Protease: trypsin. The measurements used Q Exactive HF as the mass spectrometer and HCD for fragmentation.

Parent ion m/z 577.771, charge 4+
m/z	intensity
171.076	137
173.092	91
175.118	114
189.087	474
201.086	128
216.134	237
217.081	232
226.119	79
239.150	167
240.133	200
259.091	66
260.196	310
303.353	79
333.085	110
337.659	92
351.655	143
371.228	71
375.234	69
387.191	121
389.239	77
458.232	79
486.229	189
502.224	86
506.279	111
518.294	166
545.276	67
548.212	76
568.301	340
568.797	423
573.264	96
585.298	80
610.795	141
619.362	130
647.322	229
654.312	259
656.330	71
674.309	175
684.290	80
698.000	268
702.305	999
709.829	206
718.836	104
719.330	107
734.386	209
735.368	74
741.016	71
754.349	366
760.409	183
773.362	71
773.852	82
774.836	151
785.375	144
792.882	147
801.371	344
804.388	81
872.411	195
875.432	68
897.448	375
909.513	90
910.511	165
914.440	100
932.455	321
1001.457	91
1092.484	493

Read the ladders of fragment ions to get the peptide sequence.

For precursor m/z 577.771 and charge 4+: neutral mass 2307.055 Da.

Take water plus a proton (19.018) as the start and read the y series from the C-terminus:
y2 260.196: +241.178 = tentatively K + L/I, order unknown
y3 389.239: +129.043 = E
y5 647.322: +258.083 = a gap consistent with E + E
y6 760.409: +113.087 = L/I
y7 875.432: +115.023 = D
y8 932.455: +57.023 = G
y9 1092.484: +160.029 = C(+57.02)
Spacing between the final y ion and MH+: 1215.58 = a gap (residues unknown)

b fragments, read from the N-terminus, starting with one proton (1.007):
b2 217.081: +216.074 = tentatively D + T, or E + S, order unknown
b4 502.224: +285.143 = tentatively E + R, or V + W, order unknown
b5 573.264: +71.040 = A
b6 702.305: +129.041 = E
b7 801.371: +99.066 = V
b8 872.411: +71.040 = A
b9 1001.457: +129.046 = E

Across the two ladders, b 1001.457 to the complement of y 1092.484: 215.13 = tentatively K + S, order unknown

These singly charged ions give only part of the sequence: (216.074 Da)(285.143 Da)AEVAE(215.13 Da)C(cam)GDL(258.083 Da)E(241.178 Da). L = Leu or Ile.

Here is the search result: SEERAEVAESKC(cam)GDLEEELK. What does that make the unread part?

216.074: SE, 216.075 by calculation
285.143: ER, 285.144 by calculation
215.13: SK, 215.127 by calculation
258.083: EE, 258.085 by calculation
241.178: LK, 241.179 by calculation
The whole peptide comes to 2307.054 Da, against 2307.055 measured.

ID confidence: firm, 99%
Ion assignments: y2 260.196, y3 389.239, y5 647.322, y6 760.409, y7 875.432, y8 932.455, y9 1092.484, y10 2+ 610.795, y11 2+ 654.312, y12 2+ 718.836, y13 2+ 754.349, y18 3+ 698.000, y19 3+ 741.016, b2 217.081, b4 502.224, b5 573.264, b6 702.305, b6 2+ 351.655, b7 801.371, b8 872.411, b9 1001.457, b14 2+ 774.836, y3-H2O 371.228, y8-H2O 914.440, y12-H2O 2+ 709.829, b6-H2O 684.290, a2 189.087, a6 674.309, AE-CO internal 173.092, AE internal 201.086, SK internal 216.134, EE internal 259.091, C(cam)GD internal 333.085, EERA internal 486.229